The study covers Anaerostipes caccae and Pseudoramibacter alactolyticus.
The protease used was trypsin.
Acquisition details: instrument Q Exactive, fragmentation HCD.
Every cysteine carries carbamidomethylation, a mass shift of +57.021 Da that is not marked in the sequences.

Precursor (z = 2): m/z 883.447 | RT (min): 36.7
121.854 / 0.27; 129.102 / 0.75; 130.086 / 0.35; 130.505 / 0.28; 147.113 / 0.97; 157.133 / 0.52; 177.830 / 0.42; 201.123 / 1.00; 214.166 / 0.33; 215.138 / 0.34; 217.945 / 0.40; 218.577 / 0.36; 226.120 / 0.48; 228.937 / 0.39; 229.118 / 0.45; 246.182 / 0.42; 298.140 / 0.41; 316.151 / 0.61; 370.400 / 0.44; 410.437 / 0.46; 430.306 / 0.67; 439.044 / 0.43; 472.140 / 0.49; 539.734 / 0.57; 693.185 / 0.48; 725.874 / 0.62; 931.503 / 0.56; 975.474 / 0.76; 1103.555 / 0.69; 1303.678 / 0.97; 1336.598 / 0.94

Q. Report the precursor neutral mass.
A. Applying (m/z − 1.00728) × 2 yields 1764.879 Da.

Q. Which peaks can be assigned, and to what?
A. 201.123 a2; 1303.678 y12; 147.113 y1; 1336.598 b12; 975.474 y9; 129.102 y1-18; 1103.555 y10; 430.306 y4; 725.874 y13^2; 316.151 b3; 229.118 b2; 246.182 y2; 298.140 b3-18; 130.086 y1-17

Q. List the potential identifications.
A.
1) DISFTVKEDDADLAVK - 0.99

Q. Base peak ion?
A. The peak at m/z 201.123 is the ion a2, which here means the first 2 residues (DI), charge 1+, minus CO.

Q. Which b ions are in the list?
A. b2, b3 and b12.